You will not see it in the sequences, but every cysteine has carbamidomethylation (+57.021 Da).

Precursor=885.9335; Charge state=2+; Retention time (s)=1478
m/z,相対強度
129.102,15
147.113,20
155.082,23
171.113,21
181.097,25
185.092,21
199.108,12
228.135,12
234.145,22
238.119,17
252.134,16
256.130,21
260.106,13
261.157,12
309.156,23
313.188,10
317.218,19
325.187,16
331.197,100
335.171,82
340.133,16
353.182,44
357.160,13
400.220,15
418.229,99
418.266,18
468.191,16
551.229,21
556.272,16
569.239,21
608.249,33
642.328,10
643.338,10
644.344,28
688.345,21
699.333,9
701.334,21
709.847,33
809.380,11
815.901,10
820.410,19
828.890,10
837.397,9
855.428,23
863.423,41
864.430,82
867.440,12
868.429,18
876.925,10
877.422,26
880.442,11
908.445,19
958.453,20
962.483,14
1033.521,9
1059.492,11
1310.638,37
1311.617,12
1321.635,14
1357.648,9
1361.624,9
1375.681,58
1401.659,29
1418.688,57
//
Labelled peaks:
- 147.113: y1 +K
- 234.145: y2 +S
- 331.197: y3 +P
- 418.229: y4 +S
- 863.423: y9
- 962.483: y10 +V
- 1321.635: y14
- 1418.688: y15 +P
- 709.847: y15 2+
- 155.082: b2 +PG
- 252.134: b3 +P
- 353.182: b4 +T
- 809.380: b9
- 908.445: b10 +V
- 129.102: y1-H2O
- 313.188: y3-H2O
- 400.220: y4-H2O
- 1401.659: y15-NH3
- 701.334: y15-NH3 2+
- 828.890: y18-NH3 2+
- 335.171: b4-H2O
- 325.187: a4
- 876.925: precursor-H2O 2+
- 877.422: precursor-NH3 2+
- 171.113: PT-CO internal
- 181.097: PT-H2O internal
- 185.092: PS internal
- 199.108: PT internal
- 238.119: GPT-H2O internal
- 256.130: GPT internal
- 556.272: PSGTNV internal
ID: PGPTPSGTNVGSSGR(+0.98)SPSK
Estimated probability: 99%
Runners-up: none
Modified residues: citrullination on R15; Formula: C72H119N23O29; Theoretical neutral mass: 1769.8544 Da; Error: -1.1 ppm; Share of listed intensity explained: 58%; Backbone bonds with an ion: 10 of 18; Protein: Protein transport protein Sec61 subunit beta (SEC61B, P60468); Protein's organism: Homo sapiens

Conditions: Source organism: Homo sapiens. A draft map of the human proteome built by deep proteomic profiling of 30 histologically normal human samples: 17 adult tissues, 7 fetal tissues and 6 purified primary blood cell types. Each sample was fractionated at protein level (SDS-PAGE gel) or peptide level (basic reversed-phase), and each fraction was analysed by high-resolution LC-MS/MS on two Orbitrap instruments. Experimental condition: clinical group: histologically normal; time: adult; material: retina; extract: basic reversed-phase peptide fractionation; method: basic reversed-phase fractionation, LTQ Orbitrap Elite; fraction: 16. Cleaved with trypsin. Fragmentation mode: HCD.